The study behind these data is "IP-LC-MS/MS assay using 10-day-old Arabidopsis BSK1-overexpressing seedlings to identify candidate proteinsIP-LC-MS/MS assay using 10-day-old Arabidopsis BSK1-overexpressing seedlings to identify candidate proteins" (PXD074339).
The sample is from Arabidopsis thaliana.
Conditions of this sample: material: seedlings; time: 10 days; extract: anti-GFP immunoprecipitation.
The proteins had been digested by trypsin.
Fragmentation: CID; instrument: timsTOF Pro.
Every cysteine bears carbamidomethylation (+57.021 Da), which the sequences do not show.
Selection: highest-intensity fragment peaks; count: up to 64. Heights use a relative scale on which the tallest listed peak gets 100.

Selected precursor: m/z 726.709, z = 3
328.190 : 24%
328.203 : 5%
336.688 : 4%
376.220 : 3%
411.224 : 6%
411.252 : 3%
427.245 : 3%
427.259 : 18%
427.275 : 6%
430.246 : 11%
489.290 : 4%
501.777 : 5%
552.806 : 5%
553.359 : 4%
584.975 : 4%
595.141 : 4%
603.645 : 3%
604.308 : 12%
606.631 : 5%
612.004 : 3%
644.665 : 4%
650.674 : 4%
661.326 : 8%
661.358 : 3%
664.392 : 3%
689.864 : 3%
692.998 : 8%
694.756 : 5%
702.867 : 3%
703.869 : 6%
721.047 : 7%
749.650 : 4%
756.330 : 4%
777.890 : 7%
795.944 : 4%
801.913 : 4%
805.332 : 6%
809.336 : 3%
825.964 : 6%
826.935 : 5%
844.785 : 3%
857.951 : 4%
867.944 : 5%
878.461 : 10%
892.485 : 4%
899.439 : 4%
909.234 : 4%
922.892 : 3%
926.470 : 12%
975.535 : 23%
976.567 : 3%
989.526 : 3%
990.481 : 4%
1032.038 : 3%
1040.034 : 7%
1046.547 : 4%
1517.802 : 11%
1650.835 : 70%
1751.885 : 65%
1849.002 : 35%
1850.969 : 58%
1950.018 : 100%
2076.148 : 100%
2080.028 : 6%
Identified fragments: 489.29 (y4), 604.31 (y5), 661.33 (y6), 1650.84 (y15), 1751.89 (y16), 1850.97 (y17), 1950.02 (y18), 650.67 (y18 3+), 1040.03 (y19 2+), 328.19 (b3), 427.26 (b4), 702.87 (b13 2+), 1517.80 (b14), 703.87 (y13-H2O 2+), 867.94 (y16-NH3 2+), 721.05 (p-NH3 3+)
Top candidate: VEVVTPEEHLGDVIGDLNSR (fairly high)
Elemental formula: C93H152N26O34
Matched intensity: 52%
Neutral mass: 2177.105 Da
Order not shown by the fragments: P6-V13, L17-R20